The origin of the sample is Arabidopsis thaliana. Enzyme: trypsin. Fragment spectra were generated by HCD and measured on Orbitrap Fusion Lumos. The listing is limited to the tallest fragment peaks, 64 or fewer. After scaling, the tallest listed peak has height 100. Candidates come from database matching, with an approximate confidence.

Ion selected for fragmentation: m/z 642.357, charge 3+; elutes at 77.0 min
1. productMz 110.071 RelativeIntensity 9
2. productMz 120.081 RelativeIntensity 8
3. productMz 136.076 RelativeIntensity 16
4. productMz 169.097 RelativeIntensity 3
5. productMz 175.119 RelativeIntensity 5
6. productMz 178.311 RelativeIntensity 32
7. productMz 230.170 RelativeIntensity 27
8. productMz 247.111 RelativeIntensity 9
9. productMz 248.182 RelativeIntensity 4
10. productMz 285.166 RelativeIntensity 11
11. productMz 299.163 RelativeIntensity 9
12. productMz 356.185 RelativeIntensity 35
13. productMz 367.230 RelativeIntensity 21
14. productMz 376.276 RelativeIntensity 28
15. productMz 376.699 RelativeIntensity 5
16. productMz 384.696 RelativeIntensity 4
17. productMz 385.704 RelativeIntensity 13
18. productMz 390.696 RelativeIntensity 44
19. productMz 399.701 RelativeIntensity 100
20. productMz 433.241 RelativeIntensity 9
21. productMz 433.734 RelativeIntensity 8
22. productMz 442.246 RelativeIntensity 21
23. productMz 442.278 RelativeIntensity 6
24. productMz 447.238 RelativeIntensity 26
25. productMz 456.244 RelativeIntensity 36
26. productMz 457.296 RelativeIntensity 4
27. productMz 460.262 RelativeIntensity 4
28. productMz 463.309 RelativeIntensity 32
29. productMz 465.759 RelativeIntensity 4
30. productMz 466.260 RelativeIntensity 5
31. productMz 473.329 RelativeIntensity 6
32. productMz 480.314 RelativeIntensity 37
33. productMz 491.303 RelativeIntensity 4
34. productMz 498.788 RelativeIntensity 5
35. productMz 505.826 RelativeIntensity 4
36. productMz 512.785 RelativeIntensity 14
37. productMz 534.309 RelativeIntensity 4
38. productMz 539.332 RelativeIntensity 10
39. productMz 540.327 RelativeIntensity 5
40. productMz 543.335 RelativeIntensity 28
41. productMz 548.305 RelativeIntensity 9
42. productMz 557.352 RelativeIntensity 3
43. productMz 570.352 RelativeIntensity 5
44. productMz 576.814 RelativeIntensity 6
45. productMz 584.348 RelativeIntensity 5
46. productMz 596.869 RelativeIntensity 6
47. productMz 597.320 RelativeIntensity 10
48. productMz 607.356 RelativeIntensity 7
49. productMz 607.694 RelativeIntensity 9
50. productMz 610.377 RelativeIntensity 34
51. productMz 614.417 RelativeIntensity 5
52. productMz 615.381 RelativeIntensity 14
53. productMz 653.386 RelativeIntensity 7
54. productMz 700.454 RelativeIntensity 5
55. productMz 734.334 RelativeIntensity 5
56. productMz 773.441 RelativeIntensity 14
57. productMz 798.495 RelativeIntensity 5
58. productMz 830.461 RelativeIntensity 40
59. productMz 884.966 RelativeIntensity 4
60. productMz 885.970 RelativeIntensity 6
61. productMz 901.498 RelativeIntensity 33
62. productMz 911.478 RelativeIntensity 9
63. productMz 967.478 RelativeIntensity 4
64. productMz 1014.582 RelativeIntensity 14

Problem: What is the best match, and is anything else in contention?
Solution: [+229.1629]-ETHNSLLAGYFSK[+229.1629]
Confidence: 99%

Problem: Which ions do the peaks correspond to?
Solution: 110.071: immonium H, 120.081: immonium F, 136.076: immonium Y, 230.170: intact tag, 299.163: b(3)++, 356.185: b(4)++, 376.276: y(1), 390.696: b(5)-H2O++, 399.701: b(5)++, 442.246: b(2)-H2O, 447.238: b(6)-H2O++, 456.244: b(6)++, 460.262: b(2), 463.309: y(2), 498.788: y(7)-H2O++, 512.785: b(7)++, 548.305: b(8)++, 576.814: b(9)++, 597.320: b(3), 610.377: y(3), 773.441: y(4), 830.461: y(5), 901.498: y(6), 911.478: b(6), 1014.582: y(7)

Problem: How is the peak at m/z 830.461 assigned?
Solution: m/z 830.461: y(5), the last 5 residues (GYFSK), charge 1+.

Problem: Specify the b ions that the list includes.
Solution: b2, b3, b4, b5, b6, b7, b8 and b9.